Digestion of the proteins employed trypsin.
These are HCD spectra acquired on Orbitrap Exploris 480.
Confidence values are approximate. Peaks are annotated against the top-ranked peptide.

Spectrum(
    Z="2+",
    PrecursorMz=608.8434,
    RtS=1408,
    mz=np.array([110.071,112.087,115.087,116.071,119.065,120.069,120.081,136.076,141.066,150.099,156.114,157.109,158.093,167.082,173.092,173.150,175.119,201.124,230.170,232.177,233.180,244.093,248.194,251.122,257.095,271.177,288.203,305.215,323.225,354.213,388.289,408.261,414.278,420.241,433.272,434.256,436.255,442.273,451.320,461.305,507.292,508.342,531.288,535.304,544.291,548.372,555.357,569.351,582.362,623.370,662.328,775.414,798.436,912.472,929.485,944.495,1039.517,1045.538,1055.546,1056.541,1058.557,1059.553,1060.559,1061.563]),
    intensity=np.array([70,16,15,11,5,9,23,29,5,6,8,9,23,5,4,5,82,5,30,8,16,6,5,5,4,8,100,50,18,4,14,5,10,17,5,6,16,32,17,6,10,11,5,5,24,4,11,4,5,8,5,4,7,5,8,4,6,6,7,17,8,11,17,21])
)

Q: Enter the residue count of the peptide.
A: Length: 7 residues.

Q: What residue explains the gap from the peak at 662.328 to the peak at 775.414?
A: The difference is 113.086, which corresponds to leucine or isoleucine (L/I), residue mass 113.084.

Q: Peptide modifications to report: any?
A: Yes, report a TMTpro tag on the N-terminus.

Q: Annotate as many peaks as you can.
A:
* 175.119 = y_1
* 288.203 = y_2
* 531.288 = y_4
* 662.328 = y_5
* 775.414 = y_6
* 442.273 = b_1
* 555.357 = b_2
* 929.485 = b_5
* 157.109 = y_1-H2O
* 158.093 = y_1-NH3
* 271.177 = y_2-NH3
* 414.278 = a_1
* 110.071 = imm. H
* 112.087 = imm. R-NH3
* 305.215 = tag ion

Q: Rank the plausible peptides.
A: [TMTpro]-HLMQDLR, 99%

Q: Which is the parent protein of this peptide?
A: Ribosome biogenesis protein BRX1 homolog (BRIX1, Q8TDN6), residues 76 to 82.

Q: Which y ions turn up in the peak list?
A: y1, y2, y4, y5 and y6.

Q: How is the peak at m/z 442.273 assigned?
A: The signal at m/z 442.273 corresponds to b_1, namely the first residue (H), charge 1+.